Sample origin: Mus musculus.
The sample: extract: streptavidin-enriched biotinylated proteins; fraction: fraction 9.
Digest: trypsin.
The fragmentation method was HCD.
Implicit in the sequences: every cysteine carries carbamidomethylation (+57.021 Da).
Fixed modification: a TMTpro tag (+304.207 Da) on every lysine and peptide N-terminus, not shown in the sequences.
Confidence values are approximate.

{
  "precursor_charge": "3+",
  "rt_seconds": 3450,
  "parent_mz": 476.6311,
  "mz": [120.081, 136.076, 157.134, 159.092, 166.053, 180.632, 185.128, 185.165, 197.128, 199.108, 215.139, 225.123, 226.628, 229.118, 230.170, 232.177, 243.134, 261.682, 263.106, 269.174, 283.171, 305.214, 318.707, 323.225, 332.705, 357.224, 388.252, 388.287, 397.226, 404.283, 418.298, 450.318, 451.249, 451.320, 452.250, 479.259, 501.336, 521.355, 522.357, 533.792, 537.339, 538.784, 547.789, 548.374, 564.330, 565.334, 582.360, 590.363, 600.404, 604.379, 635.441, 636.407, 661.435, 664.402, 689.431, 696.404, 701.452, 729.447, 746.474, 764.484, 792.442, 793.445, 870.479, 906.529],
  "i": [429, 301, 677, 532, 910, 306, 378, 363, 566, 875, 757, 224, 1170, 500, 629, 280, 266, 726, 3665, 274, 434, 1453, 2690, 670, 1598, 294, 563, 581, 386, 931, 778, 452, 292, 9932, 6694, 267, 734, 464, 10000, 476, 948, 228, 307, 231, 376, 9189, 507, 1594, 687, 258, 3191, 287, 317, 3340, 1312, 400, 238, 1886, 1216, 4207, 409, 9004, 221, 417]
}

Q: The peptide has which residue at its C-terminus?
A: The residue is lysine (K).

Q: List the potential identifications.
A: {"M[+15.9949]LVELAK": "99%"}

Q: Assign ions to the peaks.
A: [(522.357, "y2"), (451.320, "y1"), (565.334, "b2"), (793.445, "b4"), (452.250, "b1"), (764.484, "y4"), (664.402, "b3"), (635.441, "y3"), (729.447, "b4-CH4SO"), (305.214, "intact tag"), (746.474, "y4-H2O"), (537.339, "a2"), (215.139, "EL-CO internal"), (501.336, "b2-CH4SO"), (261.682, "y2²⁺"), (600.404, "b3-CH4SO"), (157.134, "LA-CO internal"), (229.118, "VE internal"), (906.529, "b5"), (185.128, "LA internal"), (636.407, "a3"), (243.134, "EL internal"), (225.123, "EL-H2O internal")]

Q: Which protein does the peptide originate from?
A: Glucose-6-phosphate isomerase (Gpi, P06745), residues 67 to 73; the same sequence is also encoded elsewhere (other genes: 1).

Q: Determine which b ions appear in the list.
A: b1, b2, b3, b4 and b5.

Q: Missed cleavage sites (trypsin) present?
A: No site was missed.